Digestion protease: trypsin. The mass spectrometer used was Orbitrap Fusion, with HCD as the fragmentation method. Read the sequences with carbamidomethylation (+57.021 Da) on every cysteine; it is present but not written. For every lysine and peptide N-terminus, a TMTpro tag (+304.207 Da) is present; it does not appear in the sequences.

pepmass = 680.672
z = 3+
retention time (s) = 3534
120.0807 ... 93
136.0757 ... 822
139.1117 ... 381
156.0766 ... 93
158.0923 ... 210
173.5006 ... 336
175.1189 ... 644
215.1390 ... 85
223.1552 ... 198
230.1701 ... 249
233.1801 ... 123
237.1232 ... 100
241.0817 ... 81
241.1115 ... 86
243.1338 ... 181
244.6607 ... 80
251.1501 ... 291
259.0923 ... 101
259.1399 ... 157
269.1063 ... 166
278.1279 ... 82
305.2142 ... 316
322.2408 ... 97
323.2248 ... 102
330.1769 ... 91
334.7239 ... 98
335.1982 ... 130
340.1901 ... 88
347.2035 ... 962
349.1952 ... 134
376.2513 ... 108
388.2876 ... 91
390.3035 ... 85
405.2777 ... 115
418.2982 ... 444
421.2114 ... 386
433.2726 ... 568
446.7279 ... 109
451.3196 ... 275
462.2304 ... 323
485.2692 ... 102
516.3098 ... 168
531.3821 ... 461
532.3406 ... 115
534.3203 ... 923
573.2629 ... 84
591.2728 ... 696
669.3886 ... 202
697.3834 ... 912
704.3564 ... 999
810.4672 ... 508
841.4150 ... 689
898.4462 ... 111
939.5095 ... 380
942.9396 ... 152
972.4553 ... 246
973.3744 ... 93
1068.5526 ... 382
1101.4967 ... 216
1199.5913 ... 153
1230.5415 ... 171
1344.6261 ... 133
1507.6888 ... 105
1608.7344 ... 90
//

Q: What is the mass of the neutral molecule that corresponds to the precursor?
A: The expression (m/z − 1.00728) × 3 evaluates to 2038.994 Da.

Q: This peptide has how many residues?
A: It contains 14 residues.

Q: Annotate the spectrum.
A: y1 +R at 175.1189, y3 +AT at 347.2035, y4 +D at 462.2304, y5 +E at 591.2728, y6 +L at 704.3564, y7 +H at 841.4150, y7 2+ at 421.2114, y8 +M at 972.4553, y9 +E at 1101.4967, y10 +E at 1230.5415, b1 +Q at 433.2726, b2 +T at 534.3203, b3 +Y at 697.3834, b4 +L at 810.4672, b5 +E at 939.5095, b6 +E at 1068.5526, b7 +M at 1199.5913, y1-NH3 at 158.0923, y2-NH3 at 259.1399, y3-NH3 at 330.1769, y5-H2O at 573.2629, b2-H2O at 516.3098, a1 at 405.2777, a3 at 669.3886, int LE-CO at 215.1390, int HL-CO at 223.1552, int EE-H2O at 241.0817, int MH-CO at 241.1115, int LE at 243.1338, int HL at 251.1501, int EE at 259.0923, int MH at 269.1063, Y immonium at 136.0757, intact tag at 305.2142

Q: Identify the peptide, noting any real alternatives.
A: QTYLEEMHLEDATR [0.99]